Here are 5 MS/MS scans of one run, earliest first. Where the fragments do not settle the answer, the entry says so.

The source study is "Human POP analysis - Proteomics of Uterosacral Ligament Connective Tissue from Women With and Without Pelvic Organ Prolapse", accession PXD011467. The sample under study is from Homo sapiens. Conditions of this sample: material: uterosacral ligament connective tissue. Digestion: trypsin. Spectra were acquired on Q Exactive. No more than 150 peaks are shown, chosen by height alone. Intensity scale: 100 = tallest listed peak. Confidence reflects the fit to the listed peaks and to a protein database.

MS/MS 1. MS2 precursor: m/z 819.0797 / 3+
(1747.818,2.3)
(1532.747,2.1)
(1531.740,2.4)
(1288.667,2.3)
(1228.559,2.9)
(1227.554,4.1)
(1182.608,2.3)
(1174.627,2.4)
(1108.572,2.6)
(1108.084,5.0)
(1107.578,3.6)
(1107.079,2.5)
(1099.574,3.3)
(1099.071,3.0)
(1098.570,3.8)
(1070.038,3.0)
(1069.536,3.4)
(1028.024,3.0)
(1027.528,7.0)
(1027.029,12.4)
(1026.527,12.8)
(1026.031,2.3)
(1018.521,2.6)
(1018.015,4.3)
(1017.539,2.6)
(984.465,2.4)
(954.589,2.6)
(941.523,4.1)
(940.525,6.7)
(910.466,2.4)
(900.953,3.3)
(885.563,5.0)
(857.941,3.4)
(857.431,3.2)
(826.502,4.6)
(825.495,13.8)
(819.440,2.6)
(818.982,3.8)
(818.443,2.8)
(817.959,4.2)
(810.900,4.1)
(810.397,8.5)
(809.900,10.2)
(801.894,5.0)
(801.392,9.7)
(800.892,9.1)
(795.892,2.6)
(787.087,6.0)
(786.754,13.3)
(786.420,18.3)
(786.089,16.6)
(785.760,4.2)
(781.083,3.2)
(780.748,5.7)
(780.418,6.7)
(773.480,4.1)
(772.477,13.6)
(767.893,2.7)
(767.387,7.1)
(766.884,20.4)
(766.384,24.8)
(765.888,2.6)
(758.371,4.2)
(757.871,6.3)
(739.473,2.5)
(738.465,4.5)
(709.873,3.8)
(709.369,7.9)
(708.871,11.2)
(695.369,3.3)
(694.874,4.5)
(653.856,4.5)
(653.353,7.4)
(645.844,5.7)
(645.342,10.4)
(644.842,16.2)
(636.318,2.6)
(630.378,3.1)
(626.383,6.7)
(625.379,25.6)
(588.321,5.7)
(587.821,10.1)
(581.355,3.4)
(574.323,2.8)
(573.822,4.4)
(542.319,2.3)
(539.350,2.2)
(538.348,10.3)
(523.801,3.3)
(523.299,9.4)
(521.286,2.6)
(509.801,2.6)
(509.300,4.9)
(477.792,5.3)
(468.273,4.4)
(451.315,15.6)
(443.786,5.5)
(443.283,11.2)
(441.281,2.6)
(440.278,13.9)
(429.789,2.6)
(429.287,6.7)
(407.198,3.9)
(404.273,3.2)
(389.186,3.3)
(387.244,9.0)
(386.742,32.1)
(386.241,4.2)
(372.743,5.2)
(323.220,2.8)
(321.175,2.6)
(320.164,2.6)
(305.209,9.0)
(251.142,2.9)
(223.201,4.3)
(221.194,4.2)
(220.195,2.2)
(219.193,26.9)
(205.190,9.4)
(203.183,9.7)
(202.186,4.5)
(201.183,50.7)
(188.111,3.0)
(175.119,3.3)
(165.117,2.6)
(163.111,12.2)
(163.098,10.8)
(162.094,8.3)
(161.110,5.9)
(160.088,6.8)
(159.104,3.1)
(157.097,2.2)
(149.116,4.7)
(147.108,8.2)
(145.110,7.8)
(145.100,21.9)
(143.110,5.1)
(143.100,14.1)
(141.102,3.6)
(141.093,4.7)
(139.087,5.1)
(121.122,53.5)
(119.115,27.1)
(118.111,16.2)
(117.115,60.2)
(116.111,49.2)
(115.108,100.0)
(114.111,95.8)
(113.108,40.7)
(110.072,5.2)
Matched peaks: nothing assigned
Putative IDs: not identified
Precursor neutral mass: 2454.217 Da

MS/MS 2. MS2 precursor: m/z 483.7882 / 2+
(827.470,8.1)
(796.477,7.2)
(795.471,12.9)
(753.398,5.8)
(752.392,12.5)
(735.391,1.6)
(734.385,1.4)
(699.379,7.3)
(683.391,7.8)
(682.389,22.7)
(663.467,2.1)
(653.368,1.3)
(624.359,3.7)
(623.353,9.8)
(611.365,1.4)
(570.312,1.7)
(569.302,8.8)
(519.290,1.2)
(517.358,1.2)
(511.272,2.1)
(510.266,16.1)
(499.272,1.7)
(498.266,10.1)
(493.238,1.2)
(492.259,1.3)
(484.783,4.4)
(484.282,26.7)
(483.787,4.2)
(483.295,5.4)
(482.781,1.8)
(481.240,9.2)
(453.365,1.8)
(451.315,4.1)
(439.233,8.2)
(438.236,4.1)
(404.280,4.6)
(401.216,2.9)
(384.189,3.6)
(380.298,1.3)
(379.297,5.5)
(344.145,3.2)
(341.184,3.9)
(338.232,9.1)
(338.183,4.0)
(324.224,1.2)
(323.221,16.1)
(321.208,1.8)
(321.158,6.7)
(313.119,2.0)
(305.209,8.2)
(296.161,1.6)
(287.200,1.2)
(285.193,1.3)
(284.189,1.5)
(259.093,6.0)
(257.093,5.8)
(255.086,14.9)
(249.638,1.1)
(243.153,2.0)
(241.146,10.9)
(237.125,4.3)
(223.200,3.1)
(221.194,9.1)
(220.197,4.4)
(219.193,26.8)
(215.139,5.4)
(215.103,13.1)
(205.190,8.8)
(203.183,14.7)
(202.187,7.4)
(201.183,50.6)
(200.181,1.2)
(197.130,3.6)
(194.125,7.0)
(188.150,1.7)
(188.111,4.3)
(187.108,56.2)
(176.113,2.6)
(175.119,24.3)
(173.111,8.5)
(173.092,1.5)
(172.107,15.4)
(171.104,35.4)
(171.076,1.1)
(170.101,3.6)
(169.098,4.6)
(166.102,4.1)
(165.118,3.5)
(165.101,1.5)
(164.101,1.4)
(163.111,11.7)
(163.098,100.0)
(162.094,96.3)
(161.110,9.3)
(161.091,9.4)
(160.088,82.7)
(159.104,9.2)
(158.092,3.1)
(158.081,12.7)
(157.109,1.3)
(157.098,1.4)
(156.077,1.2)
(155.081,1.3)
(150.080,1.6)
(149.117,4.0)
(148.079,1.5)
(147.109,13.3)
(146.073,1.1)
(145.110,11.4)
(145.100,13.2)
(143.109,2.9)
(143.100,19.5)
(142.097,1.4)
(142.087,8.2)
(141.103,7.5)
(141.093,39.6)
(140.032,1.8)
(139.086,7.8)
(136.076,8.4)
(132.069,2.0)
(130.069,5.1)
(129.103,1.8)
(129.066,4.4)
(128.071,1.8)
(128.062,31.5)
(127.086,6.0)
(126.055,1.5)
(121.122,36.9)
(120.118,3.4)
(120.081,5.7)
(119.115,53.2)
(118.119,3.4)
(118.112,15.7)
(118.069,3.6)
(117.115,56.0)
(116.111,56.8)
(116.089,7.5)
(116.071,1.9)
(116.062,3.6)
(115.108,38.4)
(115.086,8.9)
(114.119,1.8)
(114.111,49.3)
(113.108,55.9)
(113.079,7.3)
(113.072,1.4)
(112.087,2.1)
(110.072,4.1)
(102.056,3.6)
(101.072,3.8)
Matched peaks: nothing assigned
Putative IDs: unassigned
Precursor neutral mass: 965.562 Da

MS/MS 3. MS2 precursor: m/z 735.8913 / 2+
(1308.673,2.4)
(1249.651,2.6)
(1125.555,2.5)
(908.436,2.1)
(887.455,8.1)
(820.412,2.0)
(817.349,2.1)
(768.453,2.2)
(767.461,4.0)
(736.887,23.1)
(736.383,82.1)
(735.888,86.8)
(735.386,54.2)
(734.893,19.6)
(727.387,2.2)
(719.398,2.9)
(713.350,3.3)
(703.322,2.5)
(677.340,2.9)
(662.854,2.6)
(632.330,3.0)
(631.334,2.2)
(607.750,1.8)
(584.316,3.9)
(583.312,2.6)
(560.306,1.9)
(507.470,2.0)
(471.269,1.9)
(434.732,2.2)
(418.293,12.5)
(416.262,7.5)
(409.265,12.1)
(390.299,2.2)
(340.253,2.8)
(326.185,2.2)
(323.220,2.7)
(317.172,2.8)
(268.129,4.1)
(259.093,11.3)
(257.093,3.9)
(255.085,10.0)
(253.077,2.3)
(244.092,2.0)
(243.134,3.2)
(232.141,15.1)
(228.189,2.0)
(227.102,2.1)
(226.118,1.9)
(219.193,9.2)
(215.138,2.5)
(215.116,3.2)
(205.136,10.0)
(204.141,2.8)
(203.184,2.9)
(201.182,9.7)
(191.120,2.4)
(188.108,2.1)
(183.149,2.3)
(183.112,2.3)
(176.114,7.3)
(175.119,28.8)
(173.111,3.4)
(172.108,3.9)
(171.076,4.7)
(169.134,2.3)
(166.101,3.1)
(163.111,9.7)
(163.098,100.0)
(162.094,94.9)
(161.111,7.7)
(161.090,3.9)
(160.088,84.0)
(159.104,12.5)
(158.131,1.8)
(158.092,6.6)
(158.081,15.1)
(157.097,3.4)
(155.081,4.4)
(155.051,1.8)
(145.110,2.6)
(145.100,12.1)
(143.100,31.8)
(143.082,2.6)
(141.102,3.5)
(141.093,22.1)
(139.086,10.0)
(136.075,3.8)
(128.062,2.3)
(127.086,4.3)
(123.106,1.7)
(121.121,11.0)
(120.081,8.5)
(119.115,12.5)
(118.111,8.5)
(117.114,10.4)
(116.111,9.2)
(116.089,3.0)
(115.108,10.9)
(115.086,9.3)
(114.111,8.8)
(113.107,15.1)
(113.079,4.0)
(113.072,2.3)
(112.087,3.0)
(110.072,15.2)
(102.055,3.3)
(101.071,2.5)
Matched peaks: nothing assigned
Putative IDs: unknown
Precursor neutral mass: 1469.768 Da

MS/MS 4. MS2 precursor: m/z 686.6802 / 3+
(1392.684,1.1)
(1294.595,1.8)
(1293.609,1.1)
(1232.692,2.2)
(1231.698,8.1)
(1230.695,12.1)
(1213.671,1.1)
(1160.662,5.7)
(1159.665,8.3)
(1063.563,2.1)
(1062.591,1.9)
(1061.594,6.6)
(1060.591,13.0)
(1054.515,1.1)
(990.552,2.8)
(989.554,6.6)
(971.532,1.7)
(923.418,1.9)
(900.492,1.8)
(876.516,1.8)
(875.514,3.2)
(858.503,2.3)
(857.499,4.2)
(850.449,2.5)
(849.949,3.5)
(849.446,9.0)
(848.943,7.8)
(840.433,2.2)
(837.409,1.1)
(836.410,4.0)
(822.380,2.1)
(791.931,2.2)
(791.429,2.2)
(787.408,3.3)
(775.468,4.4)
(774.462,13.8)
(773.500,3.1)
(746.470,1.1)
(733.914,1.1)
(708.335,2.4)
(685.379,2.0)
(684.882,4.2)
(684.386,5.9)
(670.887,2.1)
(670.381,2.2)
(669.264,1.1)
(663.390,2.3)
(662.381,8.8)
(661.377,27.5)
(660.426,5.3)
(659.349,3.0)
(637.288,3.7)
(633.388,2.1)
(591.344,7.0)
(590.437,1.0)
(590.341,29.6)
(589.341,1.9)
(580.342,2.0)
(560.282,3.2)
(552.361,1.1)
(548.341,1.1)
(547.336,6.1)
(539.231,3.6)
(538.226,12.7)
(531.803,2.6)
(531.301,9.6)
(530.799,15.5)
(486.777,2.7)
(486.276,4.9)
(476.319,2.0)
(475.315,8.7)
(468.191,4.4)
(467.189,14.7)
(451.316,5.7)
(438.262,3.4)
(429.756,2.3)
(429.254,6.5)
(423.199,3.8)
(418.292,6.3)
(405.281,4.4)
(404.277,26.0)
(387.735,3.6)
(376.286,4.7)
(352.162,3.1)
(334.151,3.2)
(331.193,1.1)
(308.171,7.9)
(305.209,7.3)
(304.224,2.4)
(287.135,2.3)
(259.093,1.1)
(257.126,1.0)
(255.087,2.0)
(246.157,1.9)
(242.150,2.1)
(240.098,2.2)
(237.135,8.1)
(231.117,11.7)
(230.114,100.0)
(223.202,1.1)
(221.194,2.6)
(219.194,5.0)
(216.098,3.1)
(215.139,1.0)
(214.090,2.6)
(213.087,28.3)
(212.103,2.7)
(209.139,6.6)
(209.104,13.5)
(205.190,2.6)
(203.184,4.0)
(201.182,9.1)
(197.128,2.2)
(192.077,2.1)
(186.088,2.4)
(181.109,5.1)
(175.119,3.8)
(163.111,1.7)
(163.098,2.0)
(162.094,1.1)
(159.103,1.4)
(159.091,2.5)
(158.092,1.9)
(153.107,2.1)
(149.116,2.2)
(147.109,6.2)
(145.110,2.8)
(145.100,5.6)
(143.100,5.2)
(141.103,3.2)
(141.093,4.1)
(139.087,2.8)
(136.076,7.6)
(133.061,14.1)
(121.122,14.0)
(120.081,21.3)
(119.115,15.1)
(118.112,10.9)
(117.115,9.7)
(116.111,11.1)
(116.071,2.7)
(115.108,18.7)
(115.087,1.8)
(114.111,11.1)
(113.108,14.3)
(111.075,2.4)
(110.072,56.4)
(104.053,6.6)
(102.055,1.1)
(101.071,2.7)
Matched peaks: nothing assigned
Putative IDs: no reliable match
Precursor neutral mass: 2057.019 Da

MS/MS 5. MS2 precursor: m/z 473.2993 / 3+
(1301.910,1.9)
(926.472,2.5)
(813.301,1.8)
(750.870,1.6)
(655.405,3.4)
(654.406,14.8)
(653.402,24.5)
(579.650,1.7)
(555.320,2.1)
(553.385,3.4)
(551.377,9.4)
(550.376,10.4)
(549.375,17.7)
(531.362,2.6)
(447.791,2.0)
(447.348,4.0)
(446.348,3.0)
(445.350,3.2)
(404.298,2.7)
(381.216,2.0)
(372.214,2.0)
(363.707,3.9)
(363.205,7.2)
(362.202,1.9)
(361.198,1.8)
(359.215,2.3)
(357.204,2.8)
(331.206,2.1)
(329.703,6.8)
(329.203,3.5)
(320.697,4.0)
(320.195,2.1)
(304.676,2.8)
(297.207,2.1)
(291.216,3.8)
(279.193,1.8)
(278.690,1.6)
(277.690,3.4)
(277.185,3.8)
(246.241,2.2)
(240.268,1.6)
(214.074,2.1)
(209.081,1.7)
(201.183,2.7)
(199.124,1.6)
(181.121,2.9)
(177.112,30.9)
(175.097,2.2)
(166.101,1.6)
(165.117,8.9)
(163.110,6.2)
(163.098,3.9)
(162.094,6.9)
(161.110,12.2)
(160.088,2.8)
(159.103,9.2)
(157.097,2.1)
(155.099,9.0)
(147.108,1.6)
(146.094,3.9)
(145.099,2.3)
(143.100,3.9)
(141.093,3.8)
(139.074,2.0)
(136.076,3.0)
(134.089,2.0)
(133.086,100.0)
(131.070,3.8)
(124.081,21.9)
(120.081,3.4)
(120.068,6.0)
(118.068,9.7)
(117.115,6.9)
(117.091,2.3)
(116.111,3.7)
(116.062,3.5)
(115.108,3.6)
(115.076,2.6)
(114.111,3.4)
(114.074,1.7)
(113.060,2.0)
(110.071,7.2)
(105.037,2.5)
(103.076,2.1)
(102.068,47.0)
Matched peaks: nothing assigned
Putative IDs: no peptide assigned
Precursor neutral mass: 1416.876 Da